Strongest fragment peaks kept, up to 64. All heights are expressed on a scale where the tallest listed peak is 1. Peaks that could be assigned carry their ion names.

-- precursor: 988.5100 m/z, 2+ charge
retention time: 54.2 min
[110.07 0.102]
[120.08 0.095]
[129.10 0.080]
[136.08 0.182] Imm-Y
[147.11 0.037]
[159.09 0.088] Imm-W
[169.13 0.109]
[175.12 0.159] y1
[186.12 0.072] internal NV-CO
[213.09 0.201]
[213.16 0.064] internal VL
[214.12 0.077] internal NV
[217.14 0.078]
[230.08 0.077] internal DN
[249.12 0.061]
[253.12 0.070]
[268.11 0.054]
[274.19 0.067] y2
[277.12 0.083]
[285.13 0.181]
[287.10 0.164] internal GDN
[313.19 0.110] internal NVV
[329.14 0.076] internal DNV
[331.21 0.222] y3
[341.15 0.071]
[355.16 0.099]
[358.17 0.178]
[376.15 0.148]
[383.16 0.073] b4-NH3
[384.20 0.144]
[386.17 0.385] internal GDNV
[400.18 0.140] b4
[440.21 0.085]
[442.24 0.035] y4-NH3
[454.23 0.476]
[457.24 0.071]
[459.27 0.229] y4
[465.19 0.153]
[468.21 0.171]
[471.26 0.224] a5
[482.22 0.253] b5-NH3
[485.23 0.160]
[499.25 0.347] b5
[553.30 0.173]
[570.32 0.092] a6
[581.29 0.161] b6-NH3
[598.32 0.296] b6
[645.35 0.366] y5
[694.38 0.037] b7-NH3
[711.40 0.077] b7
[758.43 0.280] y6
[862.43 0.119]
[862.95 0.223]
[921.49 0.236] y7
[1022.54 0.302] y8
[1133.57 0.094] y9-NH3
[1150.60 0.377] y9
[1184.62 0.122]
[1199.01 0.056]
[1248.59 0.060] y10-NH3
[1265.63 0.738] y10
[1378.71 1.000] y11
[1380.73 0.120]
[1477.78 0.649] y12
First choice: IGDNVVLDQTYLWQGVR (90%)
PTMs: none
Mass error: -5.5 ppm
Intensity explained: 68%
Bonds covered: 13 of 16
Organism: Homo sapiens

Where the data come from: Species: Homo sapiens. The fragments were produced by HCD.